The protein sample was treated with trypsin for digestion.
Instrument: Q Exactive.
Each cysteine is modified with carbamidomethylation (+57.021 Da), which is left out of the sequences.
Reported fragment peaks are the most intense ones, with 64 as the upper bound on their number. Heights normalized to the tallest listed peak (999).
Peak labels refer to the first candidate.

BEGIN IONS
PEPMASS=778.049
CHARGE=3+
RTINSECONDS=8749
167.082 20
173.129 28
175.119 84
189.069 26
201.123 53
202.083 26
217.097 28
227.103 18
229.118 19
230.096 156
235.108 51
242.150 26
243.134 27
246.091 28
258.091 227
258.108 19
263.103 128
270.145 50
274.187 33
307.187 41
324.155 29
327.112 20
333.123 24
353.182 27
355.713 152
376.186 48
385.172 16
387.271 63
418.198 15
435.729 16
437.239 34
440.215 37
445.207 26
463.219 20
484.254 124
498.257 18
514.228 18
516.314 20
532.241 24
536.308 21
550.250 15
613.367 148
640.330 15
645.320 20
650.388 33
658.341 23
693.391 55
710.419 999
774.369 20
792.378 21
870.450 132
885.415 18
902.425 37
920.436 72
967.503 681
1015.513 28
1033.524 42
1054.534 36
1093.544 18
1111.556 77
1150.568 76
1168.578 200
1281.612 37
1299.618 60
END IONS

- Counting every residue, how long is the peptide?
  22 residues long.

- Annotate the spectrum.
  {"y1": 175.119, "y2": 274.187, "y3": 387.271, "y4": 516.314, "y5": 613.367, "y5^2": 307.187, "y6": 710.419, "y6^2": 355.713, "y7": 870.450, "y7^2": 435.729, "y8": 967.503, "y8^2": 484.254, "y9": 1054.534, "y10": 1111.556, "y11": 1168.578, "y12": 1299.618, "b2": 263.103, "b3": 376.186, "b4": 463.219, "b5": 550.250, "b7": 792.378, "b9": 920.436, "b10": 1033.524, "y6-NH3": 693.391, "y10-H2O": 1093.544, "y11-H2O": 1150.568, "y12-H2O": 1281.612, "b4-H2O": 445.207, "b5-H2O": 532.241, "b6-H2O": 645.320, "b7-H2O": 774.369, "b9-H2O": 902.425, "b10-H2O": 1015.513, "a2": 235.108, "LS-CO internal": 173.129, "MG internal": 189.069, "LS internal": 201.123, "GGS internal": 202.083, "PE internal": 227.103, "DL internal": 229.118, "PC-CO internal": 230.096, "AGL internal": 242.150, "LE internal": 243.134, "MGG internal": 246.091, "PC internal": 258.091, "EAG internal": 258.108, "PPE internal": 324.155, "MGGS internal": 333.123, "PPEI internal": 437.239, "PPEIV internal": 536.308}

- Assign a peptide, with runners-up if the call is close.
  FDLSSLEAGLMGGSPCPPEIVR
Confidence in the match: 99%
Also possible: -

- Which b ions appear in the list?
  b2, b3, b4, b5, b7, b9 and b10.

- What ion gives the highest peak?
  The identity of the m/z 710.419 peak is y6: the last 6 residues (PPEIVR), charge 1+.

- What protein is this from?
  Medium-chain acyl-CoA ligase ACSF2, mitochondrial (LOC127356503, A0A8C4HW17), residues 361 to 382.

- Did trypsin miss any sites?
  No missed cleavages.